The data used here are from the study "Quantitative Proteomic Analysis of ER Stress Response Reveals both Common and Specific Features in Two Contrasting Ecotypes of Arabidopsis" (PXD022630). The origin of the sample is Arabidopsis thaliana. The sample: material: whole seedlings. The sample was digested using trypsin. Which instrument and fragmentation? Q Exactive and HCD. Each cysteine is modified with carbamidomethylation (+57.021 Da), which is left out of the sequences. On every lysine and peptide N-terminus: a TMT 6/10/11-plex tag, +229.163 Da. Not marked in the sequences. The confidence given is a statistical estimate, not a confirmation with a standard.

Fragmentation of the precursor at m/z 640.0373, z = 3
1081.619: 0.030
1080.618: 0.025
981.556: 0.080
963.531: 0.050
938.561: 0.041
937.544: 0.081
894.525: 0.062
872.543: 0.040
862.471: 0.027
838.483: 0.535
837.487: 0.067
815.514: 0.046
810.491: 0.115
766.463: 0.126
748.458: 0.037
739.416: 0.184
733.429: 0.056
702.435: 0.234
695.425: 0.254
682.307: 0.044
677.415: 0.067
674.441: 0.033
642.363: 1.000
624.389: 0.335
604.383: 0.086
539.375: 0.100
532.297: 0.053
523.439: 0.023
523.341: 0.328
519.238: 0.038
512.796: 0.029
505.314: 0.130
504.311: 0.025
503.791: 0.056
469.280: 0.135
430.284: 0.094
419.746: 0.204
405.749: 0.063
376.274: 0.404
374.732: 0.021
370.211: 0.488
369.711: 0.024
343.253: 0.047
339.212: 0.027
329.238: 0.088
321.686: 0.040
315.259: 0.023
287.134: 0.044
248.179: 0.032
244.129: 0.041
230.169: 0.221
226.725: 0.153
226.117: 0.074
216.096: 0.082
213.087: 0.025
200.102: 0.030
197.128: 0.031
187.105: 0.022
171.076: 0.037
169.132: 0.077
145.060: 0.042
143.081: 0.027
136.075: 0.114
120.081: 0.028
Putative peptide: ISPDPVVSGAAATFK
P(correct): 99%
Mods: only the fixed ones | Monoisotopic mass: 1917.0977 Da | Share of listed intensity explained: 66% | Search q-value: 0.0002
Identified fragments: Imm-F 120.081, internal AA 143.081, internal SG 145.060, internal PV-CO 169.132, internal VS 187.105, internal PV 197.128, internal GAA 200.102, internal PD 213.087, internal SGA 216.096, internal VSG-H2O 226.117, tag ion 230.169, internal VSG 244.129, internal SGAA 287.134, a1 315.259, y4-H2O 2+ 339.212, b1 343.253, y5-H2O 2+ 374.732, y1 376.274, b2 430.284, y2 523.341, y9-NH3 2+ 532.297, y3 624.389, b4 642.363, y4-H2O 677.415, y4 695.425, b5 739.416, y5-H2O 748.458, y5 766.463, a6 810.491, b6 838.483, y7 894.525, b7 937.544, b7 13C 938.561, y8 981.556, y9 1080.618, y9 13C 1081.619